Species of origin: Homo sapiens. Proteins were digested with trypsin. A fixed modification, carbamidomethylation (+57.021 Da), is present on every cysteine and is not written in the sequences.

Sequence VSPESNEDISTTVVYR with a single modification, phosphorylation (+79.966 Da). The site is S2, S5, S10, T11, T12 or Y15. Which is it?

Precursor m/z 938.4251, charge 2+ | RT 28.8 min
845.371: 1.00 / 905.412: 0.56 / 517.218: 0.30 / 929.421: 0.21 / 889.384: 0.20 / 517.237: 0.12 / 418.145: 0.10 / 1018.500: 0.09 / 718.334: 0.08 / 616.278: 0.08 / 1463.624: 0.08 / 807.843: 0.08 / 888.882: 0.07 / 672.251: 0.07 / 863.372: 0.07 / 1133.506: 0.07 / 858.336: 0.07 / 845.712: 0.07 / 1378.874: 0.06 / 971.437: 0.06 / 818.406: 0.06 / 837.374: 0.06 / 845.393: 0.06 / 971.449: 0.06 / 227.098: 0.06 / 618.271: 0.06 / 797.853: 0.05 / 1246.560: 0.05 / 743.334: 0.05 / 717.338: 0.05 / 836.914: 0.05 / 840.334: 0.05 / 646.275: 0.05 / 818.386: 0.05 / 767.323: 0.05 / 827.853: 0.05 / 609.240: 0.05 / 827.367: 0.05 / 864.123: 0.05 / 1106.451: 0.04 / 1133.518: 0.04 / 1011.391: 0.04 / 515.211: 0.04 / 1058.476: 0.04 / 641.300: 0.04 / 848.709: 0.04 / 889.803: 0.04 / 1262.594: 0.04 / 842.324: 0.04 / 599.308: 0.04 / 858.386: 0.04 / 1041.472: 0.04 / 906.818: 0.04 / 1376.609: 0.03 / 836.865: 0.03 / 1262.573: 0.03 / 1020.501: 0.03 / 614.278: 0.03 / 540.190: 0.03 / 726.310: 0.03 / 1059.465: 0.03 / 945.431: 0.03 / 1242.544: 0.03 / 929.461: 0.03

So it is Y15: VSPESNEDISTTVVY[+79.9663]R. Take y2 at 418.145, y3 at 517.218 and y4 at 616.278: this evidence fits Y15 and not T12. The fragment evidence, y2 at 418.145, y3 at 517.218 and y4 at 616.278, agrees with Y15 but not with T11. Looking at y2 at 418.145, y3 at 517.218 and y4 at 616.278, the match is with Y15, not with S10.

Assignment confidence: almost certain, 99%
Assignments:
m/z 418.145: y2
m/z 517.218: y3
m/z 614.278: b6
m/z 616.278: y4
m/z 672.251: int. PESNED
m/z 717.338: y5
m/z 743.334: b7
m/z 818.386: y6
m/z 836.865: y14-NH3²⁺
m/z 837.374: y14-NH3²⁺+i
m/z 840.334: b8-H2O
m/z 845.371: y14²⁺
m/z 858.336: b8
m/z 888.882: y15²⁺
m/z 905.412: y7
m/z 929.421: parent-H2O²⁺
m/z 971.437: b9
m/z 1018.500: y8
m/z 1058.476: b10
m/z 1133.518: y9
m/z 1242.544: b12-H2O
m/z 1262.573: y10
m/z 1376.609: y11
m/z 1463.624: y12